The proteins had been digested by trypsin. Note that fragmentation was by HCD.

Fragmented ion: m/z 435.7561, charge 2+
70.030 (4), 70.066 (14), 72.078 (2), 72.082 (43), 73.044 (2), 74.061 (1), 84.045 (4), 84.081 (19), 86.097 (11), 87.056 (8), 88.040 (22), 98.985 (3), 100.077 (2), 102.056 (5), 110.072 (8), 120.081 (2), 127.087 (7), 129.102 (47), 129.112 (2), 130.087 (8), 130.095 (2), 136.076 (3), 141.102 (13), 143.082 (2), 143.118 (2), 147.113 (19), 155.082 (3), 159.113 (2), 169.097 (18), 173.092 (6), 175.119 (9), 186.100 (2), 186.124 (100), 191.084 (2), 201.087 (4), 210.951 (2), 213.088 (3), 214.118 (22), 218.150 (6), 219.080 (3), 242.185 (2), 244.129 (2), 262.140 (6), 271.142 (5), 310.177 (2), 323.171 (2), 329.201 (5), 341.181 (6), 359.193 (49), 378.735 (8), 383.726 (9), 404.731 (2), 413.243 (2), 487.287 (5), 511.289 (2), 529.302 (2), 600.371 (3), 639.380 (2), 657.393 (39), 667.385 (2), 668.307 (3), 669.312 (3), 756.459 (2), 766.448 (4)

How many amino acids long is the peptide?
8 residues in total.

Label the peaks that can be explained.
70.07 -> imm. P | 72.08 -> imm. V | 84.08 -> imm. K-NH3 | 86.10 -> imm. L/I | 87.06 -> a(1) | 88.04 -> imm. D | 129.10 -> y(1)-H2O | 130.09 -> y(1)-NH3 | 147.11 -> y(1) | 186.12 -> a(2) | 213.09 -> PD internal | 214.12 -> b(2) | 242.19 -> LK internal | 244.13 -> y(2)-H2O | 262.14 -> y(2) | 271.14 -> b(3) | 329.20 -> y(6)(2+) | 341.18 -> y(3)-H2O | 359.19 -> y(3) | 378.74 -> y(7)(2+) | 487.29 -> y(4) | 600.37 -> y(5) | 639.38 -> y(6)-H2O | 657.39 -> y(6) | 756.46 -> y(7)

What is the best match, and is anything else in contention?
NVGLKPDK
Confidence in the match: very high, 99%

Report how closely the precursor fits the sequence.
Computed m/z 435.7558, giving +0.7 ppm error.

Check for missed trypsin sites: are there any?
No, none.

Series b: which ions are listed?
b2 and b3.

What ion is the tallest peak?
The peak at m/z 186.124 comes from a(2), that is, the first 2 residues (NV), charge 1+, minus CO.